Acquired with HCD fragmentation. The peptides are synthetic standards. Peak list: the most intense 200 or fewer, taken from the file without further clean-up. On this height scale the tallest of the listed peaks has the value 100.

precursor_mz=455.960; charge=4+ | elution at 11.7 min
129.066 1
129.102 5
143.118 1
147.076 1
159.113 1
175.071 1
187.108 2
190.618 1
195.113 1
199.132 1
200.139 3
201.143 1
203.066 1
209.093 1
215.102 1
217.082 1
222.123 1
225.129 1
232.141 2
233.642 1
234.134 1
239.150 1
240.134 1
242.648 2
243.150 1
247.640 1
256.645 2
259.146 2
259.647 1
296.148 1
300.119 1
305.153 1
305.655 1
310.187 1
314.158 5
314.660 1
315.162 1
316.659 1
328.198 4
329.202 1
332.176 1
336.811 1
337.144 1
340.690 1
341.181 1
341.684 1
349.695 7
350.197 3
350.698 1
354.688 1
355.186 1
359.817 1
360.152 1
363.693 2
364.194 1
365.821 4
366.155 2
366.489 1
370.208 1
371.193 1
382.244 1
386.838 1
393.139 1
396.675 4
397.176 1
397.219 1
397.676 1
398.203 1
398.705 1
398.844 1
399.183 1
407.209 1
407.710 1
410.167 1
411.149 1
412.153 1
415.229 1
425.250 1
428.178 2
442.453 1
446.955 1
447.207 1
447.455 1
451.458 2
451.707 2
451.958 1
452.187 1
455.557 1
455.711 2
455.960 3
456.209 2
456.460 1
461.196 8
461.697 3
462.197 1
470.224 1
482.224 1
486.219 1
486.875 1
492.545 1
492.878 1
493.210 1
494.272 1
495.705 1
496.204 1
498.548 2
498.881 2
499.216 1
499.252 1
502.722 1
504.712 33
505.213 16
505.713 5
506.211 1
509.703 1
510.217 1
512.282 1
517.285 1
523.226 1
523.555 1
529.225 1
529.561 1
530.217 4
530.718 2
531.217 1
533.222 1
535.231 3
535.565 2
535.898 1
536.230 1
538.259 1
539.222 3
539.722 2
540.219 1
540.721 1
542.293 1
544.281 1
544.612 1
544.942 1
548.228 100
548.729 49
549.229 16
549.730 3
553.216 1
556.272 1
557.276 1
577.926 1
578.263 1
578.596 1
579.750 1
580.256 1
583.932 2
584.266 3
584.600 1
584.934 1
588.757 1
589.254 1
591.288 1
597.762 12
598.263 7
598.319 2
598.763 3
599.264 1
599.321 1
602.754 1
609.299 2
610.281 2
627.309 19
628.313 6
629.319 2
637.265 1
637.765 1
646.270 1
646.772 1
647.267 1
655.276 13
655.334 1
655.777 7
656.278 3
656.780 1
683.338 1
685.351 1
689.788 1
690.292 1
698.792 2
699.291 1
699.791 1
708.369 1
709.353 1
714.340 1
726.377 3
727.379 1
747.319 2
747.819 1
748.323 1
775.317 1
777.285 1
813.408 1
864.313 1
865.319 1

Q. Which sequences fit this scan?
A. AKQPSDVSSEC[Carbamidomethyl]DREGR
Est. probability: 0.99
Close rivals: none

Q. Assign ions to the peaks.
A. 147.076 int SS-CO | 159.113 int VS-CO | 175.071 int SS | 187.108 int VS | 200.139 b2 | 201.143 b2 isotope | 203.066 int SD | 215.102 int DV | 217.082 int SE | 232.141 y2 | 247.640 b5-H2O++ | 256.645 b5++ | 259.146 y4++ | 259.647 y4++ isotope | 300.119 int PSD | 305.153 b6-H2O++ | 305.655 b6-H2O++ isotope | 310.187 b3-H2O | 314.158 b6++ | 314.660 b6++ isotope | 315.162 b6++ 2nd isotope | 316.659 y5++ | 328.198 b3 | 329.202 b3 isotope | 336.811 y8+++ | 337.144 y8+++ isotope | 354.688 b7-H2O++ | 355.186 b7-H2O++ isotope | 363.693 b7++ | 364.194 b7++ isotope | 365.821 y9+++ | 366.155 y9+++ isotope | 366.489 y9+++ 2nd isotope | 396.675 y6++ | 397.176 y6++ isotope | 397.676 y6++ 2nd isotope | 398.203 b8-H2O++ | 398.705 b8-H2O++ isotope | 398.844 y10+++ | 407.209 b8++ | 407.710 b8++ isotope | 425.250 b4 | 428.178 int QPSD | 451.458 parent-H2O++++ | 451.707 parent-NH3++++ | 451.958 parent-NH3++++ isotope | 452.187 y7-H2O++ | 455.960 parent++++ | 456.209 parent++++ isotope | 456.460 parent++++ 2nd isotope | 461.196 y7++ | 461.697 y7++ isotope | 462.197 y7++ 2nd isotope | 486.219 int PSDVS | 494.272 b5-H2O | 495.705 y8-H2O++ | 496.204 y8-H2O++ isotope | 498.548 y13+++ | 498.881 y13+++ isotope | 499.216 y13+++ 2nd isotope | 504.712 y8++ | 505.213 y8++ isotope | 505.713 y8++ 2nd isotope | 506.211 y8++ 3rd isotope | 512.282 b5 | 517.285 y4 | 539.222 y9-H2O++ | 539.722 y9-H2O++ isotope | 540.219 y9-H2O++ 2nd isotope | 540.721 y9-H2O++ 3rd isotope | 548.228 y9++ | 548.729 y9++ isotope | 549.229 y9++ 2nd isotope | 549.730 y9++ 3rd isotope | 583.932 y15+++ | 584.266 y15+++ isotope | 584.600 y15+++ 2nd isotope | 584.934 y15+++ 3rd isotope | 588.757 y10-H2O++ | 589.254 y10-H2O++ isotope | 597.762 y10++ | 598.263 y10++ isotope | 598.763 y10++ 2nd isotope | 599.264 y10++ 3rd isotope | 609.299 b6-H2O | 610.281 b6-NH3 | 627.309 b6 | 628.313 b6 isotope | 629.319 b6 2nd isotope | 646.270 y11-H2O++ | 646.772 y11-H2O++ isotope | 655.276 y11++ | 655.777 y11++ isotope | 656.278 y11++ 2nd isotope | 656.780 y11++ 3rd isotope | 689.788 y12-H2O++ | 690.292 y12-H2O++ isotope | 698.792 y12++ | 699.291 y12++ isotope | 699.791 y12++ 2nd isotope | 708.369 b7-H2O | 709.353 b7-NH3 | 726.377 b7 | 727.379 b7 isotope | 747.319 y13++ | 747.819 y13++ isotope | 748.323 y13++ 2nd isotope | 775.317 y6-NH3 | 813.408 b8

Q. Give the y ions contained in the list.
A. y2, y4, y5, y6, y7, y8, y9, y10, y11, y12, y13 and y15.

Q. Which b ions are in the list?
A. b2, b3, b4, b5, b6, b7 and b8.

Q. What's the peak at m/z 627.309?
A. m/z 627.309 is labelled b6, which refers to the first 6 residues (AKQPSD), charge 1+.